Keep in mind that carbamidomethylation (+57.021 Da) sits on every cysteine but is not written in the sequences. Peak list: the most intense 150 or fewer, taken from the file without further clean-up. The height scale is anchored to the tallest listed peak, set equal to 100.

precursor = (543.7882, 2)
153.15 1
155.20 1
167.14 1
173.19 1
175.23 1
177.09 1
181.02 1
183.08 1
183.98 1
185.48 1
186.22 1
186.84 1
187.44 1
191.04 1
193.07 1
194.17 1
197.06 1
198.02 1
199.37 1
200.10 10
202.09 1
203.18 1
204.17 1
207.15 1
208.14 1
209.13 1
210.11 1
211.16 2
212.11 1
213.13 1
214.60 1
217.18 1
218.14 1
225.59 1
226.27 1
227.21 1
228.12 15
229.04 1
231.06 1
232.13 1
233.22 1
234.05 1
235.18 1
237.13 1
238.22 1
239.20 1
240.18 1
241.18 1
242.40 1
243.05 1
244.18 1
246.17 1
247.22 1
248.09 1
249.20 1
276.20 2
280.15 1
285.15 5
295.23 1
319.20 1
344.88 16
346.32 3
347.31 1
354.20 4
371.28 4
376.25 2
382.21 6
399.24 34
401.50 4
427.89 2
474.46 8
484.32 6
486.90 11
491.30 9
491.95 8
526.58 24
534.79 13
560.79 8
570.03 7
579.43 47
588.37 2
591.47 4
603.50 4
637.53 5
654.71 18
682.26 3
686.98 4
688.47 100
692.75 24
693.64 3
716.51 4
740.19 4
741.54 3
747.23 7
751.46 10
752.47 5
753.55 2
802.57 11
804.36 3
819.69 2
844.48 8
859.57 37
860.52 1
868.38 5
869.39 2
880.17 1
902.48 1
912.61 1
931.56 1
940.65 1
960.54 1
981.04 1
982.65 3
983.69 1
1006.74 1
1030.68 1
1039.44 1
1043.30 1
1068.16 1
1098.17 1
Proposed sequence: NLGNPPFATR (confidence 99%)
Modified residues: none | Chemical formula: C48H75N15O14 | Calculated monoisotopic mass: 1085.5618 Da | Intensity explained: 50% | Bond coverage: 6 of 9 | Organism: Staphylococcus aureus | Neutral mass: 1085.562 Da | Order taken from the database: P6-A8, T9-R10
Peak assignments:
200.10,a2
211.16,b2-NH3
228.12,b2
276.20,y2
285.15,b3
344.88,y6 2+
371.28,a4
382.21,b4-NH3
399.24,b4
486.90,y9 2+
534.79,p-H2O 2+
591.47,y5
688.47,y6
802.57,y7
859.57,y8
860.52,y8 M+1

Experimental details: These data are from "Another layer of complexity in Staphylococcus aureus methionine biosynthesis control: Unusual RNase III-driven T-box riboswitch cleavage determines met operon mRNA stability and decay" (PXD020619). The sample under study is from Staphylococcus aureus subsp. aureus str. Newman. Sample conditions: strain: Newman; material: cells; medium: chemically defined medium without methionine; treatment: methionine addition after methionine deprivation; dose: 10 mM methionine. Enzyme used for proteolysis: trypsin. Fragment masses are of low resolution, good to about 0.5 m/z.